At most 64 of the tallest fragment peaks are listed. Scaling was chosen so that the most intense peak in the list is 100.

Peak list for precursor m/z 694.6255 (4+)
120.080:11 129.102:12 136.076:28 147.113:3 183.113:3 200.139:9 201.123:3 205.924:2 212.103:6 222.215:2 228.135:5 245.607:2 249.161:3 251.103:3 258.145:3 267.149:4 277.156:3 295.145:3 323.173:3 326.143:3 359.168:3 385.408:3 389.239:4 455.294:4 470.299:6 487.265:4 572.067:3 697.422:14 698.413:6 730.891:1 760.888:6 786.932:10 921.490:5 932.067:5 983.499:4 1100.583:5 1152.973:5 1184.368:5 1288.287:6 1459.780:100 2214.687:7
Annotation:
ion	m/z
Imm-F	120.080
y1-H2O	129.102
Imm-Y	136.076
y1	147.113
a2	200.139
internal PN	212.103
b2	228.135
internal YL-CO	249.161
y2-H2O	258.145
internal YL	277.156
internal PNN	326.143
y3	389.239
b4	455.294
internal IKVE	470.299
y12^3	487.265
b6	697.422
y13^2	786.932
y16^2	983.499
y12	1459.780
Putative peptide: NIKVELIDDYLPNNFIKDEIIEK, 0.90
Theoretical neutral mass: 2774.4742 Da
Precursor error: -0.5 ppm
Explained intensity: 74%
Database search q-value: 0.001
Species: Plasmodium falciparum

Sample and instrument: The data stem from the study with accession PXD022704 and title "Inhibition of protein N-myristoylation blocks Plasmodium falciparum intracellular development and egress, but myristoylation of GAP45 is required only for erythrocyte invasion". The sample originates from Plasmodium falciparum 3D7. The study tests how inhibiting N-myristoyltransferase with IMP-1002 during schizogony affects protein myristoylation in synchronized blood-stage Plasmodium falciparum. Parasites were metabolically labelled with the myristic acid analogue YnMyr for 11 hours (34 to 45 hours post-invasion) in the presence of IMP-1002 or DMSO. Labelled proteins were click-tagged, enriched on neutravidin and quantified label-free, with 3 biological replicates each injected 3 times. Conditions of this sample: strain: 3D7; material: schizont-stage parasites (saponin-lysed infected erythrocytes); treatment: vehicle (DMSO); time: 11 hours labelling, 34 to 45 hours post-invasion; medium: RPMI 1640 with Albumax II; extract: YnMyr-labelled proteins, neutravidin enriched. Enzyme used for proteolysis: trypsin. Source instrument: Q Exactive.